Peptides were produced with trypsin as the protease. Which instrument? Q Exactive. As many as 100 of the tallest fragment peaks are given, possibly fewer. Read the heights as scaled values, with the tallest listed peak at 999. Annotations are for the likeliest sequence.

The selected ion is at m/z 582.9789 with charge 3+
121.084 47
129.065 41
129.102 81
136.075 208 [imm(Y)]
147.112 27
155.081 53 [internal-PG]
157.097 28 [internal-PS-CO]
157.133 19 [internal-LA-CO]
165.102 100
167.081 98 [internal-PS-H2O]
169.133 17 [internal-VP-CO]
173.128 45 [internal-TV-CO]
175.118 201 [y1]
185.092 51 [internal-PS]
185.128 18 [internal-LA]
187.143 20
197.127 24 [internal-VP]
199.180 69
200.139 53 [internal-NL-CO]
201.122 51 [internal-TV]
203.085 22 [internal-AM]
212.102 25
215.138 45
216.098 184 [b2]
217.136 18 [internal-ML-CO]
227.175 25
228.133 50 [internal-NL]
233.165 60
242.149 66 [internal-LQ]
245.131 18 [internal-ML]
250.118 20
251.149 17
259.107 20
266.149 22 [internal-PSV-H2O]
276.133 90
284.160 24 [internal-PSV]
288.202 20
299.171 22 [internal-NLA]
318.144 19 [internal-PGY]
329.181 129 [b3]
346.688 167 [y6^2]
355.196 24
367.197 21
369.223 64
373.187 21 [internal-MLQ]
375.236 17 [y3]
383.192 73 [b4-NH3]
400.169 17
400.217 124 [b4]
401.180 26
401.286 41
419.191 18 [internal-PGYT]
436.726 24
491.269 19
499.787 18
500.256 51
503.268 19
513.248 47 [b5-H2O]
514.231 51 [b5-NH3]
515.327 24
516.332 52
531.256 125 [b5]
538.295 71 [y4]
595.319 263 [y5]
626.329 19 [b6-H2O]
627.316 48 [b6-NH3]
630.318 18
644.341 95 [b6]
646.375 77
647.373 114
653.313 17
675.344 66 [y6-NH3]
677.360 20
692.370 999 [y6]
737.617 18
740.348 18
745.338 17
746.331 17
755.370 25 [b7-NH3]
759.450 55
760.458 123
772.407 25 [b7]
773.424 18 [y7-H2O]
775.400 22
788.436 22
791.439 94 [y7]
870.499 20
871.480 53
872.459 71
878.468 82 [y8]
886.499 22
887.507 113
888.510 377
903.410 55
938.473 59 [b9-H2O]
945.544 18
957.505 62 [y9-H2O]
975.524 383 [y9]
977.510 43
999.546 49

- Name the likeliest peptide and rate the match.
  TNLAMLQPSVPGYTVR, high

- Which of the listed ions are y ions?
  y1, y3, y4, y5, y6, y7, y8 and y9.